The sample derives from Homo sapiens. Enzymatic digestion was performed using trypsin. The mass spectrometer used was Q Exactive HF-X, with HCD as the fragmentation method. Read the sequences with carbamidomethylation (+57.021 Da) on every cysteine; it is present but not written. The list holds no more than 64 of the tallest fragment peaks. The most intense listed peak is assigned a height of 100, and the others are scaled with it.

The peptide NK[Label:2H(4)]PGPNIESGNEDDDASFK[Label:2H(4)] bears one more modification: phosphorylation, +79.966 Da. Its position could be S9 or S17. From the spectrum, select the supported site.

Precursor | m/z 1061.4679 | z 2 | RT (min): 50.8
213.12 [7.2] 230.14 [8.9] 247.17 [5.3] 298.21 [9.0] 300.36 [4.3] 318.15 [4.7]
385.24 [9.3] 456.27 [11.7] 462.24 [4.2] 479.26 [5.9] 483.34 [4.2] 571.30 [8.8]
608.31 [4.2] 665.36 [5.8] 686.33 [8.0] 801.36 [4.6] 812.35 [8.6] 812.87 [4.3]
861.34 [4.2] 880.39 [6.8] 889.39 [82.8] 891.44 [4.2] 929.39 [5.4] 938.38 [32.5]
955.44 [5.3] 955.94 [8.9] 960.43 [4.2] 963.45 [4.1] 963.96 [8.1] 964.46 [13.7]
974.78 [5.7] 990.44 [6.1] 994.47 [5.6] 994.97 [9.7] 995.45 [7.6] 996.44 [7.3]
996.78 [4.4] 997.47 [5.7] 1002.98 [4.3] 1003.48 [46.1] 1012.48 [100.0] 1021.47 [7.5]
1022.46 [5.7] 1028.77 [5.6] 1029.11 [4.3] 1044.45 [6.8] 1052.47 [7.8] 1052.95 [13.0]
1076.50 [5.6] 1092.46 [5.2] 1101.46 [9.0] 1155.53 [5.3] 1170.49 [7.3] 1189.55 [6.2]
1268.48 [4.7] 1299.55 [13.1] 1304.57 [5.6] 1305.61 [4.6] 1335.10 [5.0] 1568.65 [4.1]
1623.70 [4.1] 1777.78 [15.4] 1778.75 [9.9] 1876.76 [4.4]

Assigned site S9: NK[Label:2H(4)]PGPNIES[Phospho]GNEDDDASFK[Label:2H(4)]. Putting the modification on S9 matches y3 at 385.24, y4 at 456.27 and y10 at 1101.46; putting it on S17 does not.

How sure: 0.99
Annotation: 298.21 y2 | 385.24 y3 | 456.27 y4 | 571.30 y5 | 686.33 y6 | 801.36 y7 | 1044.45 y9 | 1101.46 y10 | 1268.48 y11 | 861.34 y15++ | 938.38 y17++ | 247.17 b2 | 1021.47 b9 | 1170.49 y11-H3PO4 | 1623.70 y15-H3PO4 | 812.35 y15-H3PO4++ | 1777.78 y17-H3PO4 | 889.39 y17-H3PO4++ | 929.39 y17-H2O++ | 955.44 y18-H3PO4++ | 230.14 b2-NH3 | 1012.48 prec-H3PO4++ | 1052.47 prec-H2O++ | 1052.95 prec-NH3++ | 479.26 internal-PGPNI | 955.94 y18-H3PO4++ M+1